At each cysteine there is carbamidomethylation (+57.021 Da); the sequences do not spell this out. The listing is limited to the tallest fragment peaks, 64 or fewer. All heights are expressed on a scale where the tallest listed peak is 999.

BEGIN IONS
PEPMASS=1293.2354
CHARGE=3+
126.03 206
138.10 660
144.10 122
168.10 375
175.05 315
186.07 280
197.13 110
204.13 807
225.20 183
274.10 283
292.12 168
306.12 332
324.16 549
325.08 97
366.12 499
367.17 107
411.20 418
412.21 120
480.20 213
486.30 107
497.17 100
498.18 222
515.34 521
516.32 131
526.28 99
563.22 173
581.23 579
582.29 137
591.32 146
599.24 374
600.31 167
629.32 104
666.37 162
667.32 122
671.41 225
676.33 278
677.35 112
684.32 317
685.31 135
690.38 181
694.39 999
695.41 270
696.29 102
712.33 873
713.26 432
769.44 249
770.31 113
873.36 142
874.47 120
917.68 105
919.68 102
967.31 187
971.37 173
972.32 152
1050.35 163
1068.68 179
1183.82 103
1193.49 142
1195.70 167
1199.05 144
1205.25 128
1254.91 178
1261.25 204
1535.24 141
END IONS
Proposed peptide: no confident match

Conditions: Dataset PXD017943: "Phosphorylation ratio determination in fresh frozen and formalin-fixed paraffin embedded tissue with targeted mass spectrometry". The sample was prepared from Homo sapiens. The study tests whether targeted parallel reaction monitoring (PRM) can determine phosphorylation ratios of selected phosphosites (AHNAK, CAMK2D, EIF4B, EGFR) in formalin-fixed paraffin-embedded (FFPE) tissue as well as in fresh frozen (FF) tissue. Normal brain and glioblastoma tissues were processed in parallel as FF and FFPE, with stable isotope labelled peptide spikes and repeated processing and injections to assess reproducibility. The sample: material: fresh frozen brain tissue; clinical group: normal brain. Data acquired on Orbitrap Fusion Lumos. Expect fragment mass errors of up to 0.5 m/z.